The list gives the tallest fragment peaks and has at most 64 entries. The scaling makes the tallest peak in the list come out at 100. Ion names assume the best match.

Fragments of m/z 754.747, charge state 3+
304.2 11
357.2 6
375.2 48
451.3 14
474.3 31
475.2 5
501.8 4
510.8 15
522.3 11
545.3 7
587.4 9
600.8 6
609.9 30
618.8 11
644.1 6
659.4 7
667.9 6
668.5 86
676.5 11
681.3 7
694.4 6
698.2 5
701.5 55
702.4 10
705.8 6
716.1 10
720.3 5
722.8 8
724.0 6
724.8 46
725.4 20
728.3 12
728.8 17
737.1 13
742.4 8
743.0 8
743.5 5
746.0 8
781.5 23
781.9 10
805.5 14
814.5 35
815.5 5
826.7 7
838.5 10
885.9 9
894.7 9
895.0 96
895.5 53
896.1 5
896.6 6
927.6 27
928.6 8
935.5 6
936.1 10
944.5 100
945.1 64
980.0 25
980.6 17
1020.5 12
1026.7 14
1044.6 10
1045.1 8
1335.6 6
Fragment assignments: 304.2 (y2 +ER) | 375.2 (y3 +A) | 474.3 (y4 +V) | 587.4 (y5 +I) | 701.5 (y6 +N) | 814.5 (y7 +L) | 927.6 (y8 +L) | 1026.7 (y9 +V) | 676.5 (b4) | 805.5 (b5 +E) | 1020.5 (b8 +GGT) | 510.8 (b8²⁺) | 618.8 (b10²⁺ +SE) | 1335.6 (b11 +V) | 668.5 (b11²⁺) | 724.8 (b12²⁺ +L) | 781.5 (b13²⁺ +L) | 838.5 (b14²⁺ +N) | 895.0 (b15²⁺ +I) | 944.5 (b16²⁺ +V) | 980.0 (b17²⁺ +A) | 1044.6 (b18²⁺ +E) | 357.2 (y3-H2O) | 609.9 (b10-H2O²⁺) | 716.1 (b12-H2O²⁺) | 935.5 (b16-H2O²⁺) | 475.2 (y4 13C) | 702.4 (y6 13C) | 815.5 (y7 13C) | 928.6 (y8 13C)
Proposed sequence: [TMTpro]-GNSIEGGTSEVLLNIVAER, very strong
Modifications: a TMTpro tag on the N-terminus
Formula: C90[13C]7H165N25[15N]2O34
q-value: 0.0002

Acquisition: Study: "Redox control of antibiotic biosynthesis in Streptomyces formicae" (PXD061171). Species of origin: Streptomyces formicae. Conditions of this sample: material: whole-cell biomass; medium: SFM agar; time: 5 days growth. Digest: trypsin. Instrument: Orbitrap Eclipse (fragmentation by CID). Expect fragment mass errors of up to 0.5 m/z.